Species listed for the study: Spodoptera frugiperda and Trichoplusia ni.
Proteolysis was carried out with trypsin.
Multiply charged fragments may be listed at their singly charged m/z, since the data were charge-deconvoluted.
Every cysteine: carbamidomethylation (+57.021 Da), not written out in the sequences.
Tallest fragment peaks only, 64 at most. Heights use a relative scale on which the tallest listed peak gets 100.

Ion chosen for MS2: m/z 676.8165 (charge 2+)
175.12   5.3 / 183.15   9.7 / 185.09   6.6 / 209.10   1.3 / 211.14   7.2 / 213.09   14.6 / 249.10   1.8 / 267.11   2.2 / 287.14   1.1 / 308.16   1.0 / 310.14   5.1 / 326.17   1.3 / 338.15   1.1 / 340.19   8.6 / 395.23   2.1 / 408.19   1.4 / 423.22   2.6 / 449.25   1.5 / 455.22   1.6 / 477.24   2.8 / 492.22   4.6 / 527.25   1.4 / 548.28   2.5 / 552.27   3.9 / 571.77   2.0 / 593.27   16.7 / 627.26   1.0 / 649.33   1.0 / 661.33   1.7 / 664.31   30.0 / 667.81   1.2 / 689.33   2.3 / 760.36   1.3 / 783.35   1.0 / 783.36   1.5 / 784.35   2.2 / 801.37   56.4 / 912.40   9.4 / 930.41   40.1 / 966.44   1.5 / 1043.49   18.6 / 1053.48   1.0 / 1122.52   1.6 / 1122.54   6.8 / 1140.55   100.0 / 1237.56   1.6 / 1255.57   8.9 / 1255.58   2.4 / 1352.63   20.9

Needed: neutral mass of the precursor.
1351.618 Da, obtained as 2 × (m/z − 1.00728).

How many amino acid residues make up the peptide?
Its length is 12 residues.

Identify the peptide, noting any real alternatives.
  PDPLEHATGMER (99%)

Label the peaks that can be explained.
175.12 y1, 183.15 PL-CO internal, 185.09 a2, 209.10 HA internal, 211.14 PL internal, 213.09 b2, 249.10 EH-H2O internal, 267.11 EH internal, 287.14 y2-NH3, 310.14 b3, 326.17 DPL internal, 338.15 EHA internal, 340.19 PLE internal, 395.23 a4, 423.22 b4, 455.22 DPLE internal, 477.24 PLEH internal, 492.22 y4, 548.28 PLEHA internal, 552.27 b5, 593.27 y5, 649.33 PLEHAT internal, 661.33 a6, 664.31 y6, 667.81 precursor-H2O++, 689.33 b6, 760.36 b7, 783.35 y7-H2O, 784.35 y7-NH3, 801.37 y7, 912.40 y8-H2O, 930.41 y8, 1043.49 y9, 1122.54 y10-H2O, 1140.55 y10, 1237.56 y11-H2O, 1255.57 y11, 1352.63 precursor

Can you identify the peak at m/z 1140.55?
The signal at m/z 1140.55 is annotated y10: the last 10 residues (PLEHATGMER), charge 1+.